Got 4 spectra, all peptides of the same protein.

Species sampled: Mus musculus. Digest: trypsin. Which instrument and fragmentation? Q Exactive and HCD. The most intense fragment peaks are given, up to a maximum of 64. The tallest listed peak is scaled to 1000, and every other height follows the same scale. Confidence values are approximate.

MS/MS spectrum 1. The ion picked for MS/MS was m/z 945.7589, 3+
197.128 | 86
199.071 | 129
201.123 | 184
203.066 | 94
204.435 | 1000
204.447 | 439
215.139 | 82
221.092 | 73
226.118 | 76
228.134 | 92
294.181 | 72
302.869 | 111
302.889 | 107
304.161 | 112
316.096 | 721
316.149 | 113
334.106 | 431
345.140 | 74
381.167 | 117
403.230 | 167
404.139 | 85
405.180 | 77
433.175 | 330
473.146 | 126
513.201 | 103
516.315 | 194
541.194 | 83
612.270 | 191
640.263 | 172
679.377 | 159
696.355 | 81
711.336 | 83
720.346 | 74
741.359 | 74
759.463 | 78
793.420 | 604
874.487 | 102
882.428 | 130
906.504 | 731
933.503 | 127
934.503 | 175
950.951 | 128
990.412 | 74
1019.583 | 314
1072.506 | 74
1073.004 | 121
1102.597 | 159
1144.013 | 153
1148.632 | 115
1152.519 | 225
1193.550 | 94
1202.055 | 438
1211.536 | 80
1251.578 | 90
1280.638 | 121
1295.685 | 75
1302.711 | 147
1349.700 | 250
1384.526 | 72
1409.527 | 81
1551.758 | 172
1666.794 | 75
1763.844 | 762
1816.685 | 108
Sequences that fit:
* DSMVVC[+57.0215]WGHPDSDGGSEIINYIVER - 0.99
Fragment annotation:
197.128 | 86 n/a
199.071 | 129 n/a
201.123 | 184 n/a
203.066 | 94 b2
204.435 | 1000 n/a
204.447 | 439 n/a
215.139 | 82 n/a
221.092 | 73 n/a
226.118 | 76 n/a
228.134 | 92 int IN
294.181 | 72 n/a
302.869 | 111 n/a
302.889 | 107 n/a
304.161 | 112 y2
316.096 | 721 b3-18
316.149 | 113 n/a
334.106 | 431 b3
345.140 | 74 n/a
381.167 | 117 int WGH
403.230 | 167 y3
404.139 | 85 int C[+57.0215]WG
405.180 | 77 a4
433.175 | 330 b4
473.146 | 126 n/a
513.201 | 103 n/a
516.315 | 194 y4
541.194 | 83 int C[+57.0215]WGH
612.270 | 191 n/a
640.263 | 172 n/a
679.377 | 159 y5
696.355 | 81 n/a
711.336 | 83 n/a
720.346 | 74 n/a
741.359 | 74 n/a
759.463 | 78 n/a
793.420 | 604 y6
874.487 | 102 n/a
882.428 | 130 y16^2
906.504 | 731 y7
933.503 | 127 n/a
934.503 | 175 n/a
950.951 | 128 y17^2
990.412 | 74 n/a
1019.583 | 314 y8
1072.506 | 74 y19^2
1073.004 | 121 y19^2 isotope
1102.597 | 159 n/a
1144.013 | 153 y20-17^2
1148.632 | 115 y9
1152.519 | 225 y20^2
1193.550 | 94 y21-17^2
1202.055 | 438 y21^2
1211.536 | 80 n/a
1251.578 | 90 y22^2
1280.638 | 121 n/a
1295.685 | 75 n/a
1302.711 | 147 n/a
1349.700 | 250 y12
1384.526 | 72 n/a
1409.527 | 81 n/a
1551.758 | 172 y14
1666.794 | 75 y15
1763.844 | 762 y16
1816.685 | 108 b17

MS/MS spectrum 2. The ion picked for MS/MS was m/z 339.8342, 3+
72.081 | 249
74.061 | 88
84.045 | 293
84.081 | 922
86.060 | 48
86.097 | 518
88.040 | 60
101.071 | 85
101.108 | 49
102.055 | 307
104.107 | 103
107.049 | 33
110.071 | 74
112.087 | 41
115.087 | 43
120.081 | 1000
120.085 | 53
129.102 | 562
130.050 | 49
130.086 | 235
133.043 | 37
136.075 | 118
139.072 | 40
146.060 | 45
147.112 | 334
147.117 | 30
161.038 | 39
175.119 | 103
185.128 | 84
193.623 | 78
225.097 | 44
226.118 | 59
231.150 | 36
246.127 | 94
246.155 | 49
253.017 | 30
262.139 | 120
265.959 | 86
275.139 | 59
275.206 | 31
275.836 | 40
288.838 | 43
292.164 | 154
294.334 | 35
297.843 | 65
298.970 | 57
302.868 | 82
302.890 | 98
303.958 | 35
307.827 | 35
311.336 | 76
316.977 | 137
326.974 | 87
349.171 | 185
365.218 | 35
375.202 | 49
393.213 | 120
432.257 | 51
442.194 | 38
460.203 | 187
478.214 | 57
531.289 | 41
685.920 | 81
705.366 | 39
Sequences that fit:
* KYTFESDK - 0.99
Fragment annotation:
72.081 | 249 n/a
74.061 | 88 y1^2
84.045 | 293 Imm-E-18
84.081 | 922 Imm-K-17
86.060 | 48 n/a
86.097 | 518 n/a
88.040 | 60 Imm-D
101.071 | 85 n/a
101.108 | 49 a1
102.055 | 307 Imm-E
104.107 | 103 n/a
107.049 | 33 n/a
110.071 | 74 n/a
112.087 | 41 n/a
115.087 | 43 n/a
120.081 | 1000 Imm-F
120.085 | 53 n/a
129.102 | 562 y1-18
130.050 | 49 n/a
130.086 | 235 y1-17
133.043 | 37 n/a
136.075 | 118 Imm-Y
139.072 | 40 n/a
146.060 | 45 n/a
147.112 | 334 y1
147.117 | 30 n/a
161.038 | 39 n/a
175.119 | 103 n/a
185.128 | 84 n/a
193.623 | 78 n/a
225.097 | 44 n/a
226.118 | 59 n/a
231.150 | 36 n/a
246.127 | 94 n/a
246.155 | 49 n/a
253.017 | 30 n/a
262.139 | 120 y2
265.959 | 86 n/a
275.139 | 59 b2-17
275.206 | 31 n/a
275.836 | 40 n/a
288.838 | 43 n/a
292.164 | 154 b2
294.334 | 35 n/a
297.843 | 65 n/a
298.970 | 57 n/a
302.868 | 82 n/a
302.890 | 98 n/a
303.958 | 35 n/a
307.827 | 35 n/a
311.336 | 76 n/a
316.977 | 137 n/a
326.974 | 87 n/a
349.171 | 185 y3
365.218 | 35 a3
375.202 | 49 b3-18
393.213 | 120 b3
432.257 | 51 n/a
442.194 | 38 n/a
460.203 | 187 y4-18
478.214 | 57 y4
531.289 | 41 n/a
685.920 | 81 n/a
705.366 | 39 n/a

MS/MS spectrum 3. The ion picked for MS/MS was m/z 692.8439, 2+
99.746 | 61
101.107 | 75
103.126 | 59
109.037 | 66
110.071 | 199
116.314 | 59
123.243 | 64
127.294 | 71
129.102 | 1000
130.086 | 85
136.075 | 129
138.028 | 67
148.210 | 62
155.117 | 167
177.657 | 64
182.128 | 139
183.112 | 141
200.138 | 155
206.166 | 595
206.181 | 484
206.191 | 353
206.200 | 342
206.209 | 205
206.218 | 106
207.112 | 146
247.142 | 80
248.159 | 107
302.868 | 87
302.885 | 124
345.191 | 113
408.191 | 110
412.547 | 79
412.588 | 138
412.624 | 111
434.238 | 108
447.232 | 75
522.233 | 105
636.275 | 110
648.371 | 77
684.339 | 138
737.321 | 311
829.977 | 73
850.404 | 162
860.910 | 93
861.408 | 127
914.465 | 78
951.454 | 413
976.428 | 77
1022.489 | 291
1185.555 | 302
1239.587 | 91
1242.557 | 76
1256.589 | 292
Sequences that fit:
* KAYATITNNC[+57.0215]TK - 0.90
Fragment annotation:
99.746 | 61 n/a
101.107 | 75 a1
103.126 | 59 n/a
109.037 | 66 n/a
110.071 | 199 n/a
116.314 | 59 n/a
123.243 | 64 n/a
127.294 | 71 n/a
129.102 | 1000 y1-18
130.086 | 85 y1-17
136.075 | 129 Imm-Y
138.028 | 67 n/a
148.210 | 62 n/a
155.117 | 167 n/a
177.657 | 64 n/a
182.128 | 139 b2-18
183.112 | 141 b2-17
200.138 | 155 b2
206.166 | 595 n/a
206.181 | 484 n/a
206.191 | 353 n/a
206.200 | 342 n/a
206.209 | 205 n/a
206.218 | 106 n/a
207.112 | 146 n/a
247.142 | 80 n/a
248.159 | 107 y2
302.868 | 87 n/a
302.885 | 124 n/a
345.191 | 113 b3-18
408.191 | 110 y3
412.547 | 79 n/a
412.588 | 138 n/a
412.624 | 111 n/a
434.238 | 108 b4
447.232 | 75 n/a
522.233 | 105 y4
636.275 | 110 y5
648.371 | 77 b6
684.339 | 138 precursor-17^2
737.321 | 311 y6
829.977 | 73 n/a
850.404 | 162 y7
860.910 | 93 n/a
861.408 | 127 n/a
914.465 | 78 n/a
951.454 | 413 y8
976.428 | 77 n/a
1022.489 | 291 y9
1185.555 | 302 y10
1239.587 | 91 n/a
1242.557 | 76 n/a
1256.589 | 292 y11

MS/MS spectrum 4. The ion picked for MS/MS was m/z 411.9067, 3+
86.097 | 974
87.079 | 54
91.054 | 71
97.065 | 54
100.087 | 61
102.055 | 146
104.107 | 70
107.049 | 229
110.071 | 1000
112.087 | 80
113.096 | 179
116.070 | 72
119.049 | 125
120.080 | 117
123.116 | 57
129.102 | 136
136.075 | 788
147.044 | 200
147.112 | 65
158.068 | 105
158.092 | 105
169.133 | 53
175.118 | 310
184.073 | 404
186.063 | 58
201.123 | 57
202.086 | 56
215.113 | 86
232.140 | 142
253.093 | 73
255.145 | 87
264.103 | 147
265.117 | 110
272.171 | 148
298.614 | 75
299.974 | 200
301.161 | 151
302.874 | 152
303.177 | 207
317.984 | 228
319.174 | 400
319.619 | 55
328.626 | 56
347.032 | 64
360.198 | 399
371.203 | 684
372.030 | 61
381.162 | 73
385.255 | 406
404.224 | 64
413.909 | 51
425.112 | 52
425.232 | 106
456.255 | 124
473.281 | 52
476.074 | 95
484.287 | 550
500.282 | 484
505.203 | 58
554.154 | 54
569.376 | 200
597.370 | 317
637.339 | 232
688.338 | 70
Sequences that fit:
* RVDLIHDLPR - 0.99
Fragment annotation:
86.097 | 974 Imm-L/I
87.079 | 54 n/a
91.054 | 71 n/a
97.065 | 54 n/a
100.087 | 61 n/a
102.055 | 146 n/a
104.107 | 70 n/a
107.049 | 229 n/a
110.071 | 1000 Imm-H
112.087 | 80 Imm-R-17
113.096 | 179 n/a
116.070 | 72 n/a
119.049 | 125 n/a
120.080 | 117 b2-17^2
123.116 | 57 n/a
129.102 | 136 n/a
136.075 | 788 n/a
147.044 | 200 n/a
147.112 | 65 n/a
158.068 | 105 n/a
158.092 | 105 y1-17
169.133 | 53 n/a
175.118 | 310 y1
184.073 | 404 n/a
186.063 | 58 n/a
201.123 | 57 n/a
202.086 | 56 n/a
215.113 | 86 n/a
232.140 | 142 n/a
253.093 | 73 int HD
255.145 | 87 y2-17
264.103 | 147 n/a
265.117 | 110 n/a
272.171 | 148 y2
298.614 | 75 n/a
299.974 | 200 n/a
301.161 | 151 n/a
302.874 | 152 n/a
303.177 | 207 n/a
317.984 | 228 n/a
319.174 | 400 y5^2
319.619 | 55 n/a
328.626 | 56 n/a
347.032 | 64 n/a
360.198 | 399 n/a
371.203 | 684 b3
372.030 | 61 n/a
381.162 | 73 n/a
385.255 | 406 y3
404.224 | 64 n/a
413.909 | 51 n/a
425.112 | 52 n/a
425.232 | 106 b7^2
456.255 | 124 n/a
473.281 | 52 n/a
476.074 | 95 n/a
484.287 | 550 b4
500.282 | 484 y4
505.203 | 58 n/a
554.154 | 54 n/a
569.376 | 200 a5
597.370 | 317 b5
637.339 | 232 y5
688.338 | 70 n/a

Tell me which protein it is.
Titin (Ttn, A2ASS6).